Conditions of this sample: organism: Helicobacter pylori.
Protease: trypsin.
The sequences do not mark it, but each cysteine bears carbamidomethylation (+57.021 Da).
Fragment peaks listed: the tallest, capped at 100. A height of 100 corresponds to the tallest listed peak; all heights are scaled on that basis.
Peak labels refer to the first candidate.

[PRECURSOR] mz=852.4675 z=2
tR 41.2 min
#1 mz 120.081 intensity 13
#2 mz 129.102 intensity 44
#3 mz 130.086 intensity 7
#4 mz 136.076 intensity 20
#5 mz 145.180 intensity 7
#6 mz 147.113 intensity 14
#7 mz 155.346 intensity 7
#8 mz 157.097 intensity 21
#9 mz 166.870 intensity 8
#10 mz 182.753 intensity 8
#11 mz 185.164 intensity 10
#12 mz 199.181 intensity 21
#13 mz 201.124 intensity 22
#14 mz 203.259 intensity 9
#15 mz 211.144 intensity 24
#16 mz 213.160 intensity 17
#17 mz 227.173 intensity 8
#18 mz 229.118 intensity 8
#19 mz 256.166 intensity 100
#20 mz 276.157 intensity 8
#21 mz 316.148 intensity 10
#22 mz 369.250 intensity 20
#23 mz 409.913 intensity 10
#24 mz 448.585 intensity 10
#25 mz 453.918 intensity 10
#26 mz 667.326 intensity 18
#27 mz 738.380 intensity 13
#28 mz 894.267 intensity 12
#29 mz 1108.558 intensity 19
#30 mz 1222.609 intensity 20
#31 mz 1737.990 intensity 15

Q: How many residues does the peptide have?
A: Residue count: 16.

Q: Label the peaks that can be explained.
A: y1+ = 147.113, y2+ = 276.157, y5+ = 667.326, y6+ = 738.380, y11+ = 1222.609, b2+ = 157.097, b3+ = 256.166, b4+ = 369.250, y1-NH3+ = 130.086, a2+ = 129.102, int(VL-CO) = 185.164, int(LL-CO) = 199.181, int(LD-CO) = 201.124, int(VL) = 213.160, int(LL) = 227.173, int(LD) = 229.118, imm(Y) = 136.076

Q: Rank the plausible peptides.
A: GVVLLDGQALAYDIEK - 99%